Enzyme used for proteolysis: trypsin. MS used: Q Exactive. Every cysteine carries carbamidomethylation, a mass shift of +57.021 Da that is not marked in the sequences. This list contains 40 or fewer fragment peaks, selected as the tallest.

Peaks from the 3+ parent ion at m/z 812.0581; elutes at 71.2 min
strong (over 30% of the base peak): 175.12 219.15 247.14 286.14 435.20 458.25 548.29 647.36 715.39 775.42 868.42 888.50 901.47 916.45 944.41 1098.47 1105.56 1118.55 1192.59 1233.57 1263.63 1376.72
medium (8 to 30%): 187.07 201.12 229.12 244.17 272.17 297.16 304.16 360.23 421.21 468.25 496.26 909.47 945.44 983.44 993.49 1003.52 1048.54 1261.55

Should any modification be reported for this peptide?
None to report.

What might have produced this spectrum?
ADVYPGPPFGSLDDDLQVLMER
Reliability: 99%

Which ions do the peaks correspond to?
y1 +R (175.12), y2 +E (304.16), y3 +M (435.20), y4 +L (548.29), y5 +V (647.36), y6 +Q (775.42), y7 +L (888.50), y8 +D (1003.52), y9 +D (1118.55), y10 +D (1233.57), y16 2+ (916.45), y18 2+ +PG (993.49), b2 +AD (187.07), b3 +V (286.14), internal SL (201.12), internal LD (229.12), internal PGPPF (496.26)

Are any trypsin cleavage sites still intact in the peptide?
No, none.

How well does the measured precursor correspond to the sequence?
With a calculated m/z of 812.0580, the error comes to +0.1 ppm.

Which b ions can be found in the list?
b2 and b3.